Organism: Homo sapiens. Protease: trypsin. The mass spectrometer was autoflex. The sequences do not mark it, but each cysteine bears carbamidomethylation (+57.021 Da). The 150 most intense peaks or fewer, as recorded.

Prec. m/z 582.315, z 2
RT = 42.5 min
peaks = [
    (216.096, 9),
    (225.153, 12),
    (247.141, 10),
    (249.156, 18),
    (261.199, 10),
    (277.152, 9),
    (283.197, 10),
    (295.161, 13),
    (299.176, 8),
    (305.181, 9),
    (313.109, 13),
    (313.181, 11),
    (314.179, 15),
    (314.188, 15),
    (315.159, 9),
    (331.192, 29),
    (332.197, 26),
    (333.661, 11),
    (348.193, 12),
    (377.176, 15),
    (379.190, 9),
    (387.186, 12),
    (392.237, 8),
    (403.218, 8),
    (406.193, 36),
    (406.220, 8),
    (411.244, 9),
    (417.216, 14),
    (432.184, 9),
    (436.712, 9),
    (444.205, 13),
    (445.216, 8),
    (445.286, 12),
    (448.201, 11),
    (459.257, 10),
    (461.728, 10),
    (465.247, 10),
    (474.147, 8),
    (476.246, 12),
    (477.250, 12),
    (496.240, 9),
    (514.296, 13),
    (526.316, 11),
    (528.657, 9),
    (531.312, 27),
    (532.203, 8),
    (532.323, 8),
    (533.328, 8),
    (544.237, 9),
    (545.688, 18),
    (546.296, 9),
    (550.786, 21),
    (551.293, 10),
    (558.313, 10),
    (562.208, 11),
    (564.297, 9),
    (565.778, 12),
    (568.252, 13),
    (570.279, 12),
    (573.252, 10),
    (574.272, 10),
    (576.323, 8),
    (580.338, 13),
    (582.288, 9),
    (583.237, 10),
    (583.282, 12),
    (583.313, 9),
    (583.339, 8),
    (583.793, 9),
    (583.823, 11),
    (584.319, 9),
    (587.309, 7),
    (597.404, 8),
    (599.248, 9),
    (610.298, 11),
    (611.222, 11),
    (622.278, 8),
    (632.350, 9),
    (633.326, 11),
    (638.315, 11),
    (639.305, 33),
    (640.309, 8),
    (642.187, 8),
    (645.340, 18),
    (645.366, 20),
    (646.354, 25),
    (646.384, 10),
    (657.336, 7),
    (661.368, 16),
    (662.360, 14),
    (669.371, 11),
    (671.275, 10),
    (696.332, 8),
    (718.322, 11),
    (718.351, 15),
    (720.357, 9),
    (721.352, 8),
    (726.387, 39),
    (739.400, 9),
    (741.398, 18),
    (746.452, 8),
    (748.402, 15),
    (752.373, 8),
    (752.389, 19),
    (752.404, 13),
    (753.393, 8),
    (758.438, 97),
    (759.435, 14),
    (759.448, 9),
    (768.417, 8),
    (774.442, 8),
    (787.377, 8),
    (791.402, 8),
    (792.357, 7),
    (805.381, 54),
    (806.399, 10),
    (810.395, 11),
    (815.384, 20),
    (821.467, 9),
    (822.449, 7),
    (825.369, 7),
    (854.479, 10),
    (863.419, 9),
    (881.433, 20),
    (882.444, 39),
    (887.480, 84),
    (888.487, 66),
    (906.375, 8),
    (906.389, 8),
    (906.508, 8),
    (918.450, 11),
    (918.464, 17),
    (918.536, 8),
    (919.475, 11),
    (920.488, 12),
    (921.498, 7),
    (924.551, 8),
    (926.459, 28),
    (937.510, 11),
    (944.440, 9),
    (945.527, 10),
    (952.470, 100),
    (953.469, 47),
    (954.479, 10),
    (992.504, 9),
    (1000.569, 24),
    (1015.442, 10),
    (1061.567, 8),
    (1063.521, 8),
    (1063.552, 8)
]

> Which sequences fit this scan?
YLELNSLPSK
Probability: 99%

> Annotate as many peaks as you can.
m/z 331.19: y3
m/z 531.31: y5
m/z 645.37: y6
m/z 758.44: y7
m/z 887.48: y8
m/z 1000.57: y9
m/z 277.15: b2
m/z 406.19: b3
m/z 633.33: b5
m/z 720.36: b6
m/z 313.18: y3-H2O
m/z 514.30: y5-NH3
m/z 314.18: y6-H2O++
m/z 741.40: y7-NH3
m/z 249.16: a2
m/z 444.21: internal ELNS
m/z 759.44: y7 isotope
m/z 759.45: y7 isotope
m/z 888.49: y8 isotope
Probably co-isolated: VLAELYVSDR, charge 2, m/z 582.81; its peaks: y3 377.18, y4 476.25, y5 639.31, y6 752.39, y7 881.43, y8 952.47